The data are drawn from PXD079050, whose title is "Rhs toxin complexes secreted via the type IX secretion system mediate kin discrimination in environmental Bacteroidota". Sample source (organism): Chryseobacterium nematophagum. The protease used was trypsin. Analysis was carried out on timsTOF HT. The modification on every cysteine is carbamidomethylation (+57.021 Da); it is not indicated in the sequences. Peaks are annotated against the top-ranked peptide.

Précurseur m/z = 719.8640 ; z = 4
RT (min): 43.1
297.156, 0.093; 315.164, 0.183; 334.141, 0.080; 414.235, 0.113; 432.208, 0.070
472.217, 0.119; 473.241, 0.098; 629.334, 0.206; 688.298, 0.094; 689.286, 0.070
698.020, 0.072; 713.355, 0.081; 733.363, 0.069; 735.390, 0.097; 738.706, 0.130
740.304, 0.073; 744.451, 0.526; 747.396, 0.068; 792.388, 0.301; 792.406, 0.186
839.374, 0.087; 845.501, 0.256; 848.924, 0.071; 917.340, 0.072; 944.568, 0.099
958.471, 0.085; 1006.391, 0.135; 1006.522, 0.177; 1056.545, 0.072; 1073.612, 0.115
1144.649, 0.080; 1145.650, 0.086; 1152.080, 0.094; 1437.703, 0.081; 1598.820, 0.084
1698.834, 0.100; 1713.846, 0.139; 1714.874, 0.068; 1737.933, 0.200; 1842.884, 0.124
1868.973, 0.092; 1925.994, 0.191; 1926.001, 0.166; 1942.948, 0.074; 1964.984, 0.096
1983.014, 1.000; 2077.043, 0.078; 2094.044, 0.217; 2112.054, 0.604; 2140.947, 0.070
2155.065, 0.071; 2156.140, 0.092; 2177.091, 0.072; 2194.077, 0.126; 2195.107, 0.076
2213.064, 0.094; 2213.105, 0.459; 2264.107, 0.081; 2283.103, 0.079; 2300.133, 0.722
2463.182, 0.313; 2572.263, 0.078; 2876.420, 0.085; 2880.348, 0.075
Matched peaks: 744.451 is y6+, 845.501 is y7+, 944.568 is y8+, 1073.612 is y9+, 1144.649 is y10+, 1737.933 is y15+, 1868.973 is y16+, 1925.994 is y17+, 1983.014 is y18+, 2112.054 is y19+, 2213.105 is y20+, 2300.133 is y21+, 2463.182 is y22+, 315.164 is b3+, 414.235 is b4+, 2094.044 is y19-H2O+, 2195.107 is y20-H2O+, 2283.103 is y21-NH3+, 297.156 is b3-H2O+, 2876.420 is parent+, 1145.650 is y10+ isotope
Putative peptide: NTVVYSTEGGMDIEHVAEVTPHLIHK
Probability: 99%
Modifications: none; Elemental formula: C126H198N34O41S; Calculated mass: 2875.4174 Da; Error: +3.3 ppm; Intensity explained: 56%; Protein: Succinate--CoA ligase [ADP-forming] subunit beta (sucC, A0A3M7L5H1); Taxon: Chryseobacterium nematophagum; Order taken from the database: N1-V3, D12-V16, P21-K26